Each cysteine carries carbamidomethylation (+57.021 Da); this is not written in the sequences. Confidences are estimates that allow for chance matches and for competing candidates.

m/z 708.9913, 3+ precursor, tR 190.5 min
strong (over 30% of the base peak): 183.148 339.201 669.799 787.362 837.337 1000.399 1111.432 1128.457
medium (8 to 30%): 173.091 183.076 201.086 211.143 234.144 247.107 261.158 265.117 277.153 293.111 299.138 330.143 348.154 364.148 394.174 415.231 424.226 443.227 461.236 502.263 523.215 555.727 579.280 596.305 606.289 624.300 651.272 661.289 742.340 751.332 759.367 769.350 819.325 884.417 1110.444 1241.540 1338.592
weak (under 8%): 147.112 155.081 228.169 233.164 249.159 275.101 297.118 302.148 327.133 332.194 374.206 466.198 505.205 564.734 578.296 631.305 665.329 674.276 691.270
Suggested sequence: EAFLYYPIQYEGQECSK (prob. 99%)
Precursor error: +0.5 ppm; Matched intensity: 90%; Backbone bonds with an ion: 14 of 16; Measured neutral mass: 2123.952 Da; Residues whose order the peaks leave open: E1-A2, E11-G12
Annotated peaks:
- 147.112: y1
- 173.091: a2
- 183.076: b2-H2O
- 183.148: PI-CO internal
- 201.086: b2
- 211.143: PI internal
- 233.164: FL-CO internal
- 234.144: y2
- 249.159: LY-CO internal
- 261.158: FL internal
- 265.117: YE-CO internal
- 275.101: YE-H2O internal
- 277.153: LY internal
- 293.111: YE internal
- 299.138: YY-CO internal
- 327.133: YY internal
- 330.143: b3-H2O
- 332.194: AFL internal
- 339.201: PIQ internal
- 348.154: b3
- 374.206: YPI internal
- 394.174: y3
- 443.227: b4-H2O
- 461.236: b4
- 502.263: YPIQ internal
- 505.205: y4-H2O
- 523.215: y4
- 555.727: y9-H2O^2
- 564.734: y9^2
- 596.305: a5
- 606.289: b5-H2O
- 624.300: b5
- 631.305: PIQYE internal
- 651.272: y5
- 661.289: y11-NH3^2
- 669.799: y11^2
- 691.270: y6-NH3
- 751.332: y12^2
- 759.367: a6
- 769.350: b6-H2O
- 787.362: b6
- 819.325: y7-H2O
- 837.337: y7
- 884.417: b7
- 1000.399: y8
- 1110.444: y9-H2O
- 1111.432: y9-NH3
- 1128.457: y9
- 1241.540: y10
- 1338.592: y11

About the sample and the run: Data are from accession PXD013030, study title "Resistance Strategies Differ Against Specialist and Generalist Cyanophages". Sample details: organism: Synechococcus; treatment: cyanophage infection. Protein cleavage by trypsin. These are HCD spectra acquired on Q Exactive.